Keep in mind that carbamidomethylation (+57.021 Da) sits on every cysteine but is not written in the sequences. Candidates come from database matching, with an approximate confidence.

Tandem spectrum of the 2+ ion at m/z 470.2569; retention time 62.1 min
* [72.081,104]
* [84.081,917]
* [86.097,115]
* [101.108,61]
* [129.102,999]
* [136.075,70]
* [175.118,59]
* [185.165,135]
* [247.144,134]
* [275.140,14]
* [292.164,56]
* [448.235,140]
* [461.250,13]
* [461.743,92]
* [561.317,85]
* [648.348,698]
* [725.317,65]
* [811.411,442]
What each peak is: y1 = 175.118; y4 = 448.235; y5 = 561.317; y6 = 648.348; y7 = 811.411; b2 = 292.164; b2-NH3 = 275.140; a1 = 101.108; parent-H2O^2 = 461.250; parent-NH3^2 = 461.743; imm K-NH3 = 84.081; imm L/I = 86.097; imm Y = 136.075
Candidate: KYSIAMAR
Assignment confidence: high, 99%
PTMs: none; Precursor mass error: -1.6 ppm; Matched intensity: 66%; Bond coverage: 5 of 7; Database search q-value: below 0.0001; Organism: Pseudomonas putida; Precursor neutral mass: 938.499 Da

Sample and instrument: Organism: Pseudomonas putida KT2440. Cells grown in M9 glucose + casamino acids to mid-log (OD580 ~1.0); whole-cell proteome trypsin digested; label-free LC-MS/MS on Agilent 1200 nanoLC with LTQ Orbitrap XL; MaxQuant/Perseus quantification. Experimental condition: strain: PaW85 (KT2440 isogenic); material: whole cells; genotype: truA deletion; medium: M9 glucose + casamino acids; time: mid-log phase. The peptides result from digestion with trypsin. Acquisition was done on LTQ Orbitrap XL.